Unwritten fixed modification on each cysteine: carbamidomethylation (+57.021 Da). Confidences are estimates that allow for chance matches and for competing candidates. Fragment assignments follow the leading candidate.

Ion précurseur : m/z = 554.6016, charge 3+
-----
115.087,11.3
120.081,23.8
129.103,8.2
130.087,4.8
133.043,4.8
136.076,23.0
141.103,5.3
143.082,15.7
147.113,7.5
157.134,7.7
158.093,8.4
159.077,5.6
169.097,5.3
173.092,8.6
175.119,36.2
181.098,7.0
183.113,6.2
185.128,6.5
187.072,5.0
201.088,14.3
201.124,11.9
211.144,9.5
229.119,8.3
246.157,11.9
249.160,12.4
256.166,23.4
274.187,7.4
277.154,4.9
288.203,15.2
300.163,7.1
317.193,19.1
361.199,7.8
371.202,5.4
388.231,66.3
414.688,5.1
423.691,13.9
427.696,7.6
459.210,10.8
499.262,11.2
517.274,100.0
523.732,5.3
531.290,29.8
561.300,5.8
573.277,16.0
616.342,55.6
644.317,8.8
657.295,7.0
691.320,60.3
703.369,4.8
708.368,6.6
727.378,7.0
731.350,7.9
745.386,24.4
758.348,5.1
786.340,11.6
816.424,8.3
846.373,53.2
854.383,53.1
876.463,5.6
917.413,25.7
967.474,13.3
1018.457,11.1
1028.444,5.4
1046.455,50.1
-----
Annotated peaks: internal AA-CO 115.087 | F immonium 120.081 | internal AA 143.082 | y1-NH3 158.093 | internal AS 159.077 | internal AE-CO 173.092 | y1 175.119 | internal DA 187.072 | internal AE 201.088 | internal EV-CO 201.124 | internal EV 229.119 | y2 246.157 | y3 317.193 | b3 361.199 | y4-NH3 371.202 | y4 388.231 | b8-H2O 2+ 414.688 | b8 2+ 423.691 | b9 2+ 459.210 | y5-H2O 499.262 | y5 517.274 | b10 2+ 523.732 | b5 573.277 | y6 616.342 | b6 644.317 | y7-H2O 727.378 | b7 731.350 | y7 745.386 | y8 816.424 | b8 846.373 | b9 917.413 | a10 1018.457 | b10-H2O 1028.444 | b10 1046.455
Sequence: FGRPDASDAEVEAAAR (very high)
Formula: C69H108N22O26; Intensity explained: 64%; Backbone bonds with an ion: 12 of 15; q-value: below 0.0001; Organism: Paracoccus denitrificans; Precursor neutral mass: 1660.783 Da; Order not shown by the fragments: F1-R3, P4-D5

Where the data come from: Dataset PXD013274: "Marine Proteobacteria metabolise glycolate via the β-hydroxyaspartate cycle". Organism: Paracoccus denitrificans PD1222. Sample details: strain: PD1222; material: cells; time: mid-exponential phase; extract: SDS lysate, tryptic peptides (SP3). Cleavage enzyme: trypsin. Instrument: Q Exactive.